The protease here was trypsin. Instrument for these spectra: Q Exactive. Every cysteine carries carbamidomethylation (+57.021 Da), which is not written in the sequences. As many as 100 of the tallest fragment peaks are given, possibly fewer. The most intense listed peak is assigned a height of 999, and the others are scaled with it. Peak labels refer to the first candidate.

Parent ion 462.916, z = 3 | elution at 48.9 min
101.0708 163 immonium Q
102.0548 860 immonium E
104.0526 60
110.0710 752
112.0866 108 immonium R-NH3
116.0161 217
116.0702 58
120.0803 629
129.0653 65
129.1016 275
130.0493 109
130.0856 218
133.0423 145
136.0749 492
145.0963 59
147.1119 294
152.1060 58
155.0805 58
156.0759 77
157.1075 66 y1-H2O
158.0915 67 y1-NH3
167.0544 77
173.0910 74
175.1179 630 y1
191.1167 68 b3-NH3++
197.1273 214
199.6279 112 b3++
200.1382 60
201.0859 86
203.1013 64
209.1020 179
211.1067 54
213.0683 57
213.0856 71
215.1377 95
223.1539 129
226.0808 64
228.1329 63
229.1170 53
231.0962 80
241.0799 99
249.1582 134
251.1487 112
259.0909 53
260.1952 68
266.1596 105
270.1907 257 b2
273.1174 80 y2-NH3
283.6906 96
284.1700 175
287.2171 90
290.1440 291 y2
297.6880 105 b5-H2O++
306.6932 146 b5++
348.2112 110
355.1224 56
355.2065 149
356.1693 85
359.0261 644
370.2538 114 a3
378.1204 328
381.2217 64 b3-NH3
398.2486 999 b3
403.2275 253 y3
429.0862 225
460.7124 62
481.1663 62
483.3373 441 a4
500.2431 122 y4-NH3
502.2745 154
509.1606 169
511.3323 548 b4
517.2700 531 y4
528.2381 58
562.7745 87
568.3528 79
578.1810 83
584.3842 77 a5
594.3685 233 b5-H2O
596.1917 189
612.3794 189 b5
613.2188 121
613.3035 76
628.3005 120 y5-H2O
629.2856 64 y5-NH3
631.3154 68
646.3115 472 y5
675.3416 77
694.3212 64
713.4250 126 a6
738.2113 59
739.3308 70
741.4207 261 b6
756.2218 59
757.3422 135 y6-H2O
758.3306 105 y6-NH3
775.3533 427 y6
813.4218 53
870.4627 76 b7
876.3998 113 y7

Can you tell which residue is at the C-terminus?
Arginine, written R.

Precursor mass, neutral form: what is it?
1385.726 Da, the result of (m/z minus 1.00728) times 3.

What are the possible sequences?
RLQLTEENLDR (very strong)

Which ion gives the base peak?
That peak, m/z 398.2486, is b3: the first 3 residues (RLQ), charge 1+.

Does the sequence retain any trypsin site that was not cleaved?
1, located after R1.

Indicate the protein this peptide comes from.
Tropomyosin alpha-3 chain-like (LOC115581997, A0A671UX99), residues 56 to 66.

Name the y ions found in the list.
y1, y2, y3, y4, y5, y6 and y7.